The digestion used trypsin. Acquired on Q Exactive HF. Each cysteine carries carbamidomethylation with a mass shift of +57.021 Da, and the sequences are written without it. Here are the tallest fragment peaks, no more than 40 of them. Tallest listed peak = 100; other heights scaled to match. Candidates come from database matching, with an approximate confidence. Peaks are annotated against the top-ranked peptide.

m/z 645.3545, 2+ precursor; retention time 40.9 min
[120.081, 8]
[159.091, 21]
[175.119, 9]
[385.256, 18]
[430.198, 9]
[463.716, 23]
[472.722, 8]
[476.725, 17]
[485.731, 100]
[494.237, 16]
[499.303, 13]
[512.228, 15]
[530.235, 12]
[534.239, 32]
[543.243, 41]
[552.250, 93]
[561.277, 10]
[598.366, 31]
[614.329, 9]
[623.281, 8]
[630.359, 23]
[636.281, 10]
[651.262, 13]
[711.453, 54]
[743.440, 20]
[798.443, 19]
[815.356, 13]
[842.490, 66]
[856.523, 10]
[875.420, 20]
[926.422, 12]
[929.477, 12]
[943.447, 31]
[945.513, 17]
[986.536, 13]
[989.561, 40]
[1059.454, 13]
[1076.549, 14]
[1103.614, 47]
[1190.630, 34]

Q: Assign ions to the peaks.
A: [(120.081, "Imm-F"), (175.119, "y1"), (385.256, "y3"), (598.366, "y5"), (711.453, "y6"), (842.490, "y7"), (989.561, "y8"), (1190.630, "y10")]

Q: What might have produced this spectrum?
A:
1. VSNFMLNVPLR (99%)

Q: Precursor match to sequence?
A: The error is -1.3 ppm relative to the theoretical m/z of 645.3554.

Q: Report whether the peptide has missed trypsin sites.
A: No.

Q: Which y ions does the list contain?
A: y1, y3, y5, y6, y7, y8 and y10.

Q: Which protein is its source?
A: Golgi apparatus protein 1 (PPAR00522_LOCUS16388, A0A7S0YM23, Polytomella parva), residues 281 to 291.